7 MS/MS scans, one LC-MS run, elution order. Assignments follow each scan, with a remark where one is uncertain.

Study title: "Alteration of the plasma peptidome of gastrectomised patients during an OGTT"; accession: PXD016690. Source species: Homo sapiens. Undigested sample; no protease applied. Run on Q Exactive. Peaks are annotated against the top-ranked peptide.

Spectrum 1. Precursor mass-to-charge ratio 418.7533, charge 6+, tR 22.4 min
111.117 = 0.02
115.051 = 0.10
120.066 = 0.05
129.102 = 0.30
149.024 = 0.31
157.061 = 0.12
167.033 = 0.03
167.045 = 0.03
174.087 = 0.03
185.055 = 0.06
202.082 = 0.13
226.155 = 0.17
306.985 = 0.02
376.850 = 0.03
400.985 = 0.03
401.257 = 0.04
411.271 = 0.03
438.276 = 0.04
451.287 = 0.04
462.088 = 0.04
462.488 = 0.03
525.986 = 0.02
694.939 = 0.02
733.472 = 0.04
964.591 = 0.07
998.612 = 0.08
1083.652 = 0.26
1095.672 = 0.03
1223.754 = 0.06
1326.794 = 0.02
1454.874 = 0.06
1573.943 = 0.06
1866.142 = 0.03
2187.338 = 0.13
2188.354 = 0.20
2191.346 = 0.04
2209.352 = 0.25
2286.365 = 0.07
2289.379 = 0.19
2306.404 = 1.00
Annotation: y1 = 120.066; y10 = 1083.652; y15 = 1573.943; y21 = 2209.352; y22 = 2306.404; b2 = 202.082; y21-H2O = 2191.346; y22-NH3 = 2289.379; b2-NH3 = 185.055; a2 = 174.087; internal-PK = 226.155; internal-KPKG = 411.271
Ranking: {"SNPPKPKGKPPAPKPASPKKNIKT": "60%", "something unlisted": "40%"}

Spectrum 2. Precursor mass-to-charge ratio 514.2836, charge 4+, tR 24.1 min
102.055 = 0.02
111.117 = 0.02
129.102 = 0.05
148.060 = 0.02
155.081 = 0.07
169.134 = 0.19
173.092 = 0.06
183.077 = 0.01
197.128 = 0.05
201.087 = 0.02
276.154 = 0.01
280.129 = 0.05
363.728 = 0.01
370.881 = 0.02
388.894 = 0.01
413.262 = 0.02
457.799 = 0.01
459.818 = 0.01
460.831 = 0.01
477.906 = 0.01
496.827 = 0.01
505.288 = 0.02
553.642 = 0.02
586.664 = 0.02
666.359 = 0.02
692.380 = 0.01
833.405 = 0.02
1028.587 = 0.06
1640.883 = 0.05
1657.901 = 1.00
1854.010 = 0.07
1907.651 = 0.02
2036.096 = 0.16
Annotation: y1 = 148.060; y2 = 276.154; y7 = 833.405; y12²⁺ = 666.359; y15 = 1657.901; y17 = 1854.010; b2 = 201.087; y15-NH3 = 1640.883; b2-H2O = 183.077; b3-H2O = 280.129; a1 = 102.055; a2 = 173.092; internal-PV-CO = 169.134; internal-PV = 197.128
Ranking: {"EAPVPTKTKVAVDENKAKE": "90%"}
Modified residues: none
Theoretical neutral mass: 2053.1055 Da
Precursor mass error: -0.1 ppm
Bond coverage: 6 of 18
Source protein: Augurin (ECRG4, Q9H1Z8)
Species: Homo sapiens

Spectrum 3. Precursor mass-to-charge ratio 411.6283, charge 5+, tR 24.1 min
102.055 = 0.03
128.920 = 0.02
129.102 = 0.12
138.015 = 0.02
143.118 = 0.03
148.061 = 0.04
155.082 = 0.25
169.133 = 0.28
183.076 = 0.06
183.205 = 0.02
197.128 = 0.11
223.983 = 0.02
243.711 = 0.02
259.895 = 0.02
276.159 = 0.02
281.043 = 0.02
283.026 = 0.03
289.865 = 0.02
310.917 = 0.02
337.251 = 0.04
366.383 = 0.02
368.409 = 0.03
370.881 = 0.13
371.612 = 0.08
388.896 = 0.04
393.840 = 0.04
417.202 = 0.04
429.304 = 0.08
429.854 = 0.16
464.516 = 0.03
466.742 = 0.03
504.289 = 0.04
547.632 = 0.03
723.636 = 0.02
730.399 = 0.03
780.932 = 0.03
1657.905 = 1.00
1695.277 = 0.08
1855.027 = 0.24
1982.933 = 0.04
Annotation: y1 = 148.061; y2 = 276.159; y7²⁺ = 417.202; y8²⁺ = 466.742; y13²⁺ = 730.399; y14²⁺ = 780.932; y15 = 1657.905; y17⁵⁺ = 371.612; b2-H2O = 183.076; a1 = 102.055
Ranking: {"EAPVPTKTKVAVDENKAKE": "90%"}
Modified residues: none
Theoretical neutral mass: 2053.1055 Da
Precursor mass error: -0.2 ppm
Bond coverage: 8 of 18
Source protein: Augurin (ECRG4, Q9H1Z8)
Species: Homo sapiens

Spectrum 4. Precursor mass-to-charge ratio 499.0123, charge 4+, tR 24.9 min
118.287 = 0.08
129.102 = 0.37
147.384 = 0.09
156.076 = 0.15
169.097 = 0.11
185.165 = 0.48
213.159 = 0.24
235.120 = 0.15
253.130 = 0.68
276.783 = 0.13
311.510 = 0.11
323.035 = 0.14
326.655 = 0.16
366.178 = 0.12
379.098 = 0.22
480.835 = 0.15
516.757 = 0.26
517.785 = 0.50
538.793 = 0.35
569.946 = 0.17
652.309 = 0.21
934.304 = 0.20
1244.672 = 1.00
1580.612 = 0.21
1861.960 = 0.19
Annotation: y1 = 156.076; y2 = 253.130; y7 = 652.309; y7²⁺ = 326.655; b2 = 213.159; b11²⁺ = 538.793; b13 = 1244.672; y2-H2O = 235.120; y8-H2O²⁺ = 366.178; a2 = 185.165; internal-AP = 169.097
Ranking: {"LVSSKPQAHGAPAPPSGSAPH": "90%"}
Modified residues: none
Theoretical neutral mass: 1992.0177 Da
Precursor mass error: +1.2 ppm
Bond coverage: 6 of 20
Source protein: Pro-adrenomedullin (ADM, P35318)
Species: Homo sapiens

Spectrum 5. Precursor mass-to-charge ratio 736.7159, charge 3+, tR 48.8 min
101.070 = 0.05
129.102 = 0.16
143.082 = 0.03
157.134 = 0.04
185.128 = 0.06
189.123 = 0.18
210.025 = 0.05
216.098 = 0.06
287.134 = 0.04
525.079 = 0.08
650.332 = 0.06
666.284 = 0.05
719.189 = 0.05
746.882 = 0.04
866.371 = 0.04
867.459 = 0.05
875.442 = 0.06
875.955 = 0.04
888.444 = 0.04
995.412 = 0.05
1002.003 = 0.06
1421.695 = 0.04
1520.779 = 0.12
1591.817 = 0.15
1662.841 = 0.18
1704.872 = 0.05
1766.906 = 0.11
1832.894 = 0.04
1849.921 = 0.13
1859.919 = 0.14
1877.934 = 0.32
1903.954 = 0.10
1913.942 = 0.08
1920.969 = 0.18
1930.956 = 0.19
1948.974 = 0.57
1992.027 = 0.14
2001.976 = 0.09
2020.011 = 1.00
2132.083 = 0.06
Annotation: y2 = 189.123; y18 = 1849.921; b5 = 666.284; b7 = 866.371; b8 = 995.412; b12 = 1421.695; b13 = 1520.779; b14 = 1591.817; b15 = 1662.841; b16²⁺ = 875.442; b17 = 1877.934; b18 = 1948.974; b19 = 2020.011; y18-NH3 = 1832.894; b17-H2O = 1859.919; b18-H2O = 1930.956; b19-H2O = 2001.976; b19-NH3²⁺ = 1002.003; a18 = 1920.969; a19 = 1992.027; internal-AA = 143.082; internal-AL-CO = 157.134; internal-AL = 185.128; internal-SQ = 216.098; internal-ASQ = 287.134; imm. Q = 101.070
Ranking: {"KETC[Carbamidomethyl]FAEEGKKLVAASQAALG": "99%"}
Modified residues: carbamidomethylation on C4
Theoretical neutral mass: 2207.1256 Da
Precursor mass error: +0.1 ppm
Bond coverage: 12 of 20
Source protein: Albumin (ALB, P02768)
Species: Homo sapiens

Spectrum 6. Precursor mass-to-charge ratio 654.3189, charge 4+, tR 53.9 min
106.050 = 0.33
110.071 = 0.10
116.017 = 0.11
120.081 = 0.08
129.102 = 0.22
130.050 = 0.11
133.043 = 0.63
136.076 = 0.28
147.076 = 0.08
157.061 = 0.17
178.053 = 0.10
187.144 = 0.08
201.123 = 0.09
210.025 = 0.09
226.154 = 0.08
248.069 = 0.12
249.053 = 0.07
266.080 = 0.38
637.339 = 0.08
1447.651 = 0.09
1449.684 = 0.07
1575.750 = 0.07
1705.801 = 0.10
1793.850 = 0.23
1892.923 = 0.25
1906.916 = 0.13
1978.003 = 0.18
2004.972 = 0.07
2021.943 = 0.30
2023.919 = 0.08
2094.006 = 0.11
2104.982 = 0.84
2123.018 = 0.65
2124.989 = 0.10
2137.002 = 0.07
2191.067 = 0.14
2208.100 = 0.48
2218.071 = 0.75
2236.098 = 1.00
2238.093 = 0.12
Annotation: y1 = 106.050; y2 = 266.080; b12 = 1447.651; b13 = 1575.750; b15 = 1793.850; b16 = 1892.923; b17 = 2021.943; b18 = 2123.018; b19 = 2236.098; y2-H2O = 248.069; b14-NH3 = 1705.801; b18-H2O = 2104.982; b19-H2O = 2218.071; a19 = 2208.100; imm. H = 110.071; imm. F = 120.081; imm. C(cam) = 133.043
Ranking: {"ASNC[Carbamidomethyl]FAIRHFENKFAVETLIC[Carbamidomethyl]S": "90%"}
Modified residues: carbamidomethylation on C4 and carbamidomethylation on C21
Theoretical neutral mass: 2613.2468 Da
Precursor mass error: -0.1 ppm
Bond coverage: 9 of 21
Source protein: Integral membrane protein 2B (ITM2B, Q9Y287)
Species: Homo sapiens

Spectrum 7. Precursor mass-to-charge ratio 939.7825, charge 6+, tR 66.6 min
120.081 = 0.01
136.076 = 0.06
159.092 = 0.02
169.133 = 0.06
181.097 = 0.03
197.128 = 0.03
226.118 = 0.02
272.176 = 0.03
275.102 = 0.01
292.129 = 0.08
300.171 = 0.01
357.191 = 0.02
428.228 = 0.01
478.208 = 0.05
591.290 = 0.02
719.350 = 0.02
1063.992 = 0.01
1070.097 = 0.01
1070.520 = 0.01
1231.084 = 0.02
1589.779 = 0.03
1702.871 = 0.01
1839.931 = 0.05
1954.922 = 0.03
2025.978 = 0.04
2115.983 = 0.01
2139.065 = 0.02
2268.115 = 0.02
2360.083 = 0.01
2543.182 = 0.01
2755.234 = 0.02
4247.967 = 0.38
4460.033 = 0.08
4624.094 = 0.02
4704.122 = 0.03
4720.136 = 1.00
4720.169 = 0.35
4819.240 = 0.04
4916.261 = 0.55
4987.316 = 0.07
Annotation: nothing assigned
Ranking: unknown